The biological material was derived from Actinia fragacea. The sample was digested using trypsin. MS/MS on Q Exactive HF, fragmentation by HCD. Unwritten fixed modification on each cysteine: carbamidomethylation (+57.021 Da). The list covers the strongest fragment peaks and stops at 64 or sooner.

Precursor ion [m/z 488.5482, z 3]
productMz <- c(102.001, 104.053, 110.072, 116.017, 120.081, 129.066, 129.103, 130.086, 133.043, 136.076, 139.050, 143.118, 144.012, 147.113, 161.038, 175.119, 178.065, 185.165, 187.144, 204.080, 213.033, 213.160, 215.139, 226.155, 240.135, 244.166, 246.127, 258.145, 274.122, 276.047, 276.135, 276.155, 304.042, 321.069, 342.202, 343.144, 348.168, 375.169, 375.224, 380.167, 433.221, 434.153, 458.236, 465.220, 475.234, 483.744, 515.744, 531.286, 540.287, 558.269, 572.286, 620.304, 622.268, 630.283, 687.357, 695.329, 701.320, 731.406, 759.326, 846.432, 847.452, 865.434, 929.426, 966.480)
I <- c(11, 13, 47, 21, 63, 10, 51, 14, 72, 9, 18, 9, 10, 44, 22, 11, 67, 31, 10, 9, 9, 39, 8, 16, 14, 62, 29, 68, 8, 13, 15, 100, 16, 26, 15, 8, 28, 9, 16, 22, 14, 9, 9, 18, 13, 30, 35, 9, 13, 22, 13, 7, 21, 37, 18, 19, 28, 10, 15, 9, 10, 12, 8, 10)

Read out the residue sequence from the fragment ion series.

Precursor neutral mass is 1462.623 Da (m/z 488.5482, charge state 3+).

The y ladder begins at 19.018 (water plus a proton) and is read from the C-terminus:
y1 147.113: +128.095 = K
y2 244.166: +97.053 = P
y4 475.234: +231.068 = perhaps A + C(+57.02) (order unknown)
y5 622.268: +147.034 = M(+15.99)
y6 759.326: +137.058 = H
y8 929.426: +170.100 = perhaps A + V, or G + L/I (order unknown)
Subtracting the last y ion from MH+: 534.20 = a gap that this step does not resolve

From a start of one proton (1.007), the b ions read from the N-terminal end:
b2 321.069: +320.062 = perhaps C(+57.02) + C(+57.02)
b3 434.153: +113.084 = L/I

From b 434.153, y 929.426 and the neutral mass: 101.06 = T

That gives {320.062}LT{170.100}HM(ox){231.068}PK; these steps do not settle the rest. L = Leu or Ile.

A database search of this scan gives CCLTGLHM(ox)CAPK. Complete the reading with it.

C(cam)C(cam) weighs 320.061, for the gap of 320.062.
GL weighs 170.106, for the gap of 170.100.
C(cam)A weighs 231.068, for the gap of 231.068.
The whole peptide comes to 1462.619 Da, against 1462.623 measured.

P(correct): 99%
Identified fragments:
ion	m/z
M immonium	104.053
H immonium	110.072
y1-H2O	129.103
y1-NH3	130.086
a1	133.043
y1	147.113
y2-H2O	226.155
y2	244.166
b2	321.069
y6-CH4SO++	348.168
internal CLT	375.169
y6++	380.167
y8-CH4SO++	433.221
b3	434.153
y8++	465.220
y4	475.234
y9-CH4SO++	483.744
y9++	515.744
y10-CH4SO++	540.287
y5-CH4SO	558.269
y10++	572.286
y5	622.268
y6-CH4SO	695.329
y6	759.326
y8-CH4SO	865.434
y8	929.426
y9-CH4SO	966.480